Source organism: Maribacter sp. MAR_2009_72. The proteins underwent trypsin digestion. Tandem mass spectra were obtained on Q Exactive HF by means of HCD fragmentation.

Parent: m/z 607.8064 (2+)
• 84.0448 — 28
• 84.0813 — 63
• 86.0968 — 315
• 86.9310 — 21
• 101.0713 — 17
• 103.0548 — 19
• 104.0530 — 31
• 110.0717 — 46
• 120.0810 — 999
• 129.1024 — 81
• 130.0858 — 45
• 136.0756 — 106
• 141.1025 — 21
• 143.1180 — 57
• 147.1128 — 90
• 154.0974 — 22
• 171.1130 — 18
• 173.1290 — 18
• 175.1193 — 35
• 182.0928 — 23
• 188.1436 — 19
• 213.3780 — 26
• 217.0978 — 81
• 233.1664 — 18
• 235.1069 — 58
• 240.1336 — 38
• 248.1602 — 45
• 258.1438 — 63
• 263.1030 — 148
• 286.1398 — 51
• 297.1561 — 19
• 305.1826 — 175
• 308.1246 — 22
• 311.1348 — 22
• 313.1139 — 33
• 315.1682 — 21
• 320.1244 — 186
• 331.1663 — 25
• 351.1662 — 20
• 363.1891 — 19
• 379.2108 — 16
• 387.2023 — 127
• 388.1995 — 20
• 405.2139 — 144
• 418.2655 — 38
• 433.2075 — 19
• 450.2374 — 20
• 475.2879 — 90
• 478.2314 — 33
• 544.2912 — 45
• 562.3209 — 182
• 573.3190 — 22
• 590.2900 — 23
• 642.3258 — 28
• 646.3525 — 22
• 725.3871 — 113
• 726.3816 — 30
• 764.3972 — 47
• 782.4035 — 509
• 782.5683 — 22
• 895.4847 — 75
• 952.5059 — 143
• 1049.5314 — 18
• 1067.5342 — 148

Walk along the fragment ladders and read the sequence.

The precursor at m/z 607.8064 with charge 2+ has a neutral mass of 1213.598 Da.

The y series goes from the C-terminus, and its starting value is water plus a proton (19.018):
y1 147.1128: +128.0950 = K
y2 248.1602: +101.0474 = T
y3 305.1826: +57.0224 = G
y4 418.2655: +113.0829 = L/I
y5 475.2879: +57.0224 = G
y6 562.3209: +87.0330 = S
y7 725.3871: +163.0662 = Y
y8 782.4035: +57.0164 = G
y9 895.4847: +113.0812 = L/I
y10 952.5059: +57.0212 = G
y11 1067.5342: +115.0283 = tentatively D
From the final y ion to the full peptide (MH+): 147.07 = F

Beginning at a proton (1.007), read the b ions from the N-terminus:
b2 263.1030: +262.0957 = possibly D + F, or M + M
b3 320.1244: +57.0214 = G
b4 433.2075: +113.0831 = L/I

Together the steps give F<115.0283>GLGYSGLGTK, with each open stretch written as its mass. L = Leu or Ile.

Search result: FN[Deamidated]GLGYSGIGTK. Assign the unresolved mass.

115.0283 Da is N[Deamidated], whose residues add up to 115.027.
Total: 1213.598 Da calculated, 1213.598 Da from the precursor.

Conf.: 99%
What each peak is:
  84.0813 imm(K-17)
  86.0968 imm(L/I)
  120.0810 imm(F)
  129.1024 y1-18
  130.0858 y1-17
  136.0756 imm(Y)
  143.1180 internal-GL-28
  147.1128 y1
  171.1130 internal-GL
  235.1069 a2
  240.1336 internal-SGI-18
  248.1602 y2
  258.1438 internal-SGI
  263.1030 b2
  286.1398 internal-N[Deamidated]GL
  305.1826 y3
  308.1246 internal-GYS
  315.1682 internal-SGIG
  320.1244 b3
  363.1891 y7^2
  405.2139 a4
  418.2655 y4
  433.2075 b4
  475.2879 y5
  562.3209 y6
  725.3871 y7
  764.3972 y8-18
  782.4035 y8
  895.4847 y9
  952.5059 y10
  1049.5314 y11-18
  1067.5342 y11